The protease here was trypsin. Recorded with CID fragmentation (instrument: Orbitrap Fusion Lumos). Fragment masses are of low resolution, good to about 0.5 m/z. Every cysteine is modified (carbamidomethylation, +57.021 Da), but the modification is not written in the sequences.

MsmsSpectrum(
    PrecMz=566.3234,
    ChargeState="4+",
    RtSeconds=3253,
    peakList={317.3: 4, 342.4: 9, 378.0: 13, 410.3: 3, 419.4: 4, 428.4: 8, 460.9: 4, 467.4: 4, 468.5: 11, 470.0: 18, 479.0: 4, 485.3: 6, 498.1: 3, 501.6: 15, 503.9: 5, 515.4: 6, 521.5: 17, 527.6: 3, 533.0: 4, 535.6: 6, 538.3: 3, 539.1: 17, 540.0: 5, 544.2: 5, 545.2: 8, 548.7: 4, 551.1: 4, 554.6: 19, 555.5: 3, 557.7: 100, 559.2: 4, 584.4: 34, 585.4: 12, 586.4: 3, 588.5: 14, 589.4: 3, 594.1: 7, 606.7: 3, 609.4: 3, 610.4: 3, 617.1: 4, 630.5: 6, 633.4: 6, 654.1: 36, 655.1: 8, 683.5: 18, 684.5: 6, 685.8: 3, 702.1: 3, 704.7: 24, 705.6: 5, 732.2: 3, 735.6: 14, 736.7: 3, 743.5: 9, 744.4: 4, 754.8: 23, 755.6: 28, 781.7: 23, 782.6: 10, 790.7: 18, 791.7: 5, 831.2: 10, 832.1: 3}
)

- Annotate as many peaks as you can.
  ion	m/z
y6	630.5
y7 +I	743.5
y11++	588.5
y12++ +M	654.1
y13++ +T	704.7
y15++ +AT	790.7
b5	485.3
b6 +V	584.4
b7 +V	683.5
b7++	342.4
b8++ +A	378.0
b9++ +T	428.4
y16-H2O++	831.2
b6 isotope	585.4
b7 isotope	684.5
y7 isotope	744.4

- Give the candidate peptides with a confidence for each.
  RLGASVVATTMVPHVIASIPDK, 99%

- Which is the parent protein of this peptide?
  DoxX family protein (H641_02078, U1FE81), residues 85 to 106.

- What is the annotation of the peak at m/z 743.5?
  For m/z 743.5, the assignment is y7: the last 7 residues (IASIPDK), charge 1+.

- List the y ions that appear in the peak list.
  y6, y7, y11, y12, y13 and y15.

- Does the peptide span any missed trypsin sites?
  1 altogether: after R1.